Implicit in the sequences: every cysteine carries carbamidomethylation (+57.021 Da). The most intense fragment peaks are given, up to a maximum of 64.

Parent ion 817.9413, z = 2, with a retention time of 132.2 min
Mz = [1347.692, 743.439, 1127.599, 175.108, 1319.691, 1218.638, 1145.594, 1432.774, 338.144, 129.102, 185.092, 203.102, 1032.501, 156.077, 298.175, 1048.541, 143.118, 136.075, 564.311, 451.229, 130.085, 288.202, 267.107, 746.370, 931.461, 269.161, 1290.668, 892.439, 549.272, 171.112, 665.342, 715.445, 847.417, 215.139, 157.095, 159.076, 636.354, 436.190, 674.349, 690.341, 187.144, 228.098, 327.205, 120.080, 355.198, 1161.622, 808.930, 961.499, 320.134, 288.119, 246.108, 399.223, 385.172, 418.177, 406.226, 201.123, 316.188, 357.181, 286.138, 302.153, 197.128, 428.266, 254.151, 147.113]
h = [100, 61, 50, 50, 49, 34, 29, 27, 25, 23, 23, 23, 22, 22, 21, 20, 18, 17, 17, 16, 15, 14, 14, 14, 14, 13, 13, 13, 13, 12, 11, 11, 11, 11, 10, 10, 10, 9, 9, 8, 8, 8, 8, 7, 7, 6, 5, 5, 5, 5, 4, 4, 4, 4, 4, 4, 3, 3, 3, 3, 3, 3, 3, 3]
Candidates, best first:
  TTLTGLRPGTEYGIGV (99%)
Modified residues: none; Elemental formula: C72H119N19O24; Calculated mass: 1633.8675 Da; Precursor mass error: +0.3 ppm; Intensity explained: 66%; Cleavages seen: 10 of 15; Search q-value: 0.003; From protein: Tenascin (TNC, P24821); Position in protein: 950-965; Specificity: one end was not made by the enzyme
What each peak is: Y immonium = 136.075; int(GL-CO) = 143.118; y2-H2O = 157.095; int(TG) = 159.076; int(GL) = 171.112; y2 = 175.108; b2-H2O = 185.092; int(TL-CO) = 187.144; int(TL-H2O) = 197.128; b2 = 203.102; int(TL) = 215.139; int(GTE) = 288.119; b3-H2O = 298.175; b3 = 316.188; y4-H2O = 327.205; int(PGTE) = 385.172; b4-H2O = 399.223; b11++ = 564.311; b13-H2O++ = 665.342; b13++ = 674.349; a7 = 715.445; b7 = 743.439; precursor-H2O++ = 808.930; y9 = 892.439; y10 = 1048.541; b11 = 1127.599; y11 = 1161.622; y12 = 1218.638; b12 = 1290.668; y13 = 1319.691; b13 = 1347.692; y14 = 1432.774

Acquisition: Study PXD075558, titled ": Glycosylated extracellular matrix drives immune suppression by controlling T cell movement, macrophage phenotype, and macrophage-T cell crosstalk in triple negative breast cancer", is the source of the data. Species sampled: Homo sapiens. Protease used: trypsin. What were the spectra measured on? Q Exactive.